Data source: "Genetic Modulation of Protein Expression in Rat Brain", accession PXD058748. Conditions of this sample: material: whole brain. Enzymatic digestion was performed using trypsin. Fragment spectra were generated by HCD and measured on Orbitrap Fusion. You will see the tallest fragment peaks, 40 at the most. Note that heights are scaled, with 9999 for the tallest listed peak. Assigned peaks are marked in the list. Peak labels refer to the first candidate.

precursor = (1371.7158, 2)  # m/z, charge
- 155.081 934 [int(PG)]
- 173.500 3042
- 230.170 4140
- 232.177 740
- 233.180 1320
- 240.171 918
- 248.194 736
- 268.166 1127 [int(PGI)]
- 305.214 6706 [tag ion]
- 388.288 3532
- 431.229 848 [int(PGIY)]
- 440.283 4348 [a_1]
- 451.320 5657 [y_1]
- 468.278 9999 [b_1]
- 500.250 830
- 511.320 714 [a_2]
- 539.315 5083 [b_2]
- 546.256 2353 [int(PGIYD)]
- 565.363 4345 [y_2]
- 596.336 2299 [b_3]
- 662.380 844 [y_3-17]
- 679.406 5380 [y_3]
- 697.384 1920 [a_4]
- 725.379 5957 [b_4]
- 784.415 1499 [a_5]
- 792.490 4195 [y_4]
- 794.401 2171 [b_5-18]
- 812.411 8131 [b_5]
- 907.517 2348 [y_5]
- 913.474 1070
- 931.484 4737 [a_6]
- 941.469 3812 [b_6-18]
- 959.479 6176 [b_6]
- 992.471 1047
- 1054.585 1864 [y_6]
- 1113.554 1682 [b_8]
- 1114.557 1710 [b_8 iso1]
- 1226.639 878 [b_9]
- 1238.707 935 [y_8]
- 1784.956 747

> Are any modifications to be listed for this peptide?
Yes. The peptide carries the following: a TMTpro tag on the N-terminus and a TMTpro tag on K19.

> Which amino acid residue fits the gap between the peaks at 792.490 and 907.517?
Peak-to-peak difference 115.027; matches aspartate (D), residue mass 115.027.

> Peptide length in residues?
19 residues.

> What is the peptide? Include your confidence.
(tmtpro)-YAGESFPGIYDALFDINNK(tmtpro) (almost certain, 99%)

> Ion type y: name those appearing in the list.
y1, y2, y3, y4, y5, y6 and y8.

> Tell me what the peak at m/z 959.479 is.
The peak at m/z 959.479 is assigned to b_6, which represents the first 6 residues (YAGESF), charge 1+.

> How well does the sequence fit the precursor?
Computed m/z 1371.7172, giving -1.0 ppm error.